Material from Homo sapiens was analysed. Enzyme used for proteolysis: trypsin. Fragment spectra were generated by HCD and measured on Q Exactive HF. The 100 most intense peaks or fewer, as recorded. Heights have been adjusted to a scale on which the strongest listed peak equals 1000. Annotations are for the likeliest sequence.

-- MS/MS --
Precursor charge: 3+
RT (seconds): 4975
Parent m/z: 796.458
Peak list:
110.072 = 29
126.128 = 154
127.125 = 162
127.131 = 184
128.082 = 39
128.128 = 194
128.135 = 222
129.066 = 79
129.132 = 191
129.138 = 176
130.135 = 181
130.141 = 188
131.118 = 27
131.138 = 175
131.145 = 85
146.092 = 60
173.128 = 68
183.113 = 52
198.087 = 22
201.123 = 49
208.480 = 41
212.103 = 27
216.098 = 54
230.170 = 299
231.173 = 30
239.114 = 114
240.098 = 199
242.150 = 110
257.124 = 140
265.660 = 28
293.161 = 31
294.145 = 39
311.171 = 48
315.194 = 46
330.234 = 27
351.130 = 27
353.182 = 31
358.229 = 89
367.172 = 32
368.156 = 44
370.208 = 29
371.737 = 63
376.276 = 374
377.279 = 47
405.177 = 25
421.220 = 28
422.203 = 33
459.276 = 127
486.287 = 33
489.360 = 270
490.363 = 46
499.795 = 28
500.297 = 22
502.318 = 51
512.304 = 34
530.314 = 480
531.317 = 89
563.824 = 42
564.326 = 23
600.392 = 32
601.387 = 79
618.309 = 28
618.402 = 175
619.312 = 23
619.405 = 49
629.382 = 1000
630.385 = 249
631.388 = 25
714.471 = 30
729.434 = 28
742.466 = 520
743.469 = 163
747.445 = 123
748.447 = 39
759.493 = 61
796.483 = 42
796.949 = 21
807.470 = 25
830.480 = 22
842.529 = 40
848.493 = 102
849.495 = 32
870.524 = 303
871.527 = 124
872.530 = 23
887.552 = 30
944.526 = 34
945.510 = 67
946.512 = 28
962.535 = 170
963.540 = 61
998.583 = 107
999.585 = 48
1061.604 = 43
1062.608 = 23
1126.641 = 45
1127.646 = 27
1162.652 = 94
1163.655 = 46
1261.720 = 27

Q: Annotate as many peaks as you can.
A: 376.276 y1, 489.360 y2, 618.402 y3, 747.445 y4, 848.493 y5, 962.535 y6, 1061.604 y7, 1162.652 y8, 1261.720 y9, 358.229 b1, 459.276 b2, 530.314 b3, 629.382 b4, 742.466 b5, 870.524 b6, 998.583 b7, 1126.641 b8, 600.392 y3-H2O, 729.434 y4-H2O, 830.480 y5-H2O, 944.526 y6-H2O, 945.510 y6-NH3, 512.304 b3-H2O, 330.234 a1, 502.318 a3, 601.387 a4, 714.471 a5, 842.529 a6, 173.128 internal-VT-CO, 183.113 internal-VT-H2O, 198.087 internal-NT-H2O, 201.123 internal-VT, 216.098 internal-NT, 242.150 internal-LQ, 257.124 internal-QQ, 370.208 internal-LQQ, 230.170 cleaved tag, 126.128 reporter ion, 127.125 reporter ion, 127.131 reporter ion, 128.128 reporter ion, 128.135 reporter ion, 129.132 reporter ion, 129.138 reporter ion, 130.135 reporter ion, 130.141 reporter ion, 131.138 reporter ion, 131.145 reporter ion, 231.173 cleaved tag isotope, 377.279 y1 isotope, 490.363 y2 isotope, 531.317 b3 isotope, 619.405 y3 isotope, 630.385 b4 isotope, 631.388 b4 2nd isotope, 743.469 b5 isotope, 748.447 y4 isotope, 849.495 y5 isotope, 871.527 b6 isotope, 872.530 b6 2nd isotope, 946.512 y6-NH3 isotope, 963.540 y6 isotope, 999.585 b7 isotope, 1062.608 y7 isotope, 1127.646 b8 isotope, 1163.655 y8 isotope

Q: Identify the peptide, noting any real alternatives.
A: (+229.16)-QTAVLQQQVTVNTEELK(+229.16)
Estimated probability: 99%

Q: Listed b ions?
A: b1, b2, b3, b4, b5, b6, b7 and b8.

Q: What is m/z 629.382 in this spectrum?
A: The peak at m/z 629.382 belongs to b4, i.e. the first 4 residues (QTAV), charge 1+.

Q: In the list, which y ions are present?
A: y1, y2, y3, y4, y5, y6, y7, y8 and y9.

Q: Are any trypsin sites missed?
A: The peptide contains none.